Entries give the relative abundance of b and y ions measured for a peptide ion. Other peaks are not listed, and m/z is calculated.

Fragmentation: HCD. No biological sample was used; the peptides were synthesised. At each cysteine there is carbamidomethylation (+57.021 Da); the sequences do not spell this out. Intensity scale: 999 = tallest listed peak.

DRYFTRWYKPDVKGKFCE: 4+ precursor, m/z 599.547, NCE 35
```text
148.060 <236> (y1)
272.135 <36> (b2)
308.091 <136> (y2)
384.689 <142> (y6²⁺)
420.212 <77> (b6²⁺)
434.223 <291> (y7²⁺)
455.159 <55> (y3)
471.907 <58> (b10³⁺)
510.249 <87> (b11³⁺)
513.251 <32> (b7²⁺)
540.263 <61> (y9²⁺)
543.272 <37> (b12³⁺)
582.267 <22> (b4)
585.970 <114> (b13³⁺)
594.783 <92> (b8²⁺)
604.311 <42> (y10²⁺)
604.978 <22> (b14³⁺)
640.276 <434> (y5)
647.676 <49> (b15³⁺)
658.830 <229> (b9²⁺)
696.699 <62> (b16³⁺)
707.357 <191> (b10²⁺)
764.870 <999> (b11²⁺)
768.371 <180> (y6)
814.404 <81> (b12²⁺)
867.439 <40> (y7)
878.452 <43> (b13²⁺)
```

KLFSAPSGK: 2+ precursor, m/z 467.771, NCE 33
```text
147.113 <71> (y1)
204.134 <143> (y2)
242.186 <80> (b2)
291.166 <95> (y3)
347.182 <9> (y7²⁺)
388.219 <999> (y4)
459.256 <318> (y5)
476.287 <8> (b4)
546.288 <331> (y6)
547.324 <71> (b5)
693.357 <864> (y7)
731.409 <15> (b7)
788.430 <44> (b8)
806.441 <462> (y8)
```

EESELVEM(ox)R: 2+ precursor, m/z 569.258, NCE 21
```text
175.119 <48> (y1)
259.092 <232> (b2)
322.154 <136> (y2)
332.178 <17> (y5²⁺)
346.124 <33> (b3)
396.700 <31> (y6²⁺)
440.216 <169> (y7²⁺)
451.197 <999> (y3)
475.167 <68> (b4)
504.737 <14> (y8²⁺)
550.265 <862> (y4)
588.251 <77> (b5)
663.349 <535> (y5)
687.320 <54> (b6)
792.392 <108> (y6)
879.424 <437> (y7)
963.398 <4> (b8)
1008.467 <8> (y8)
```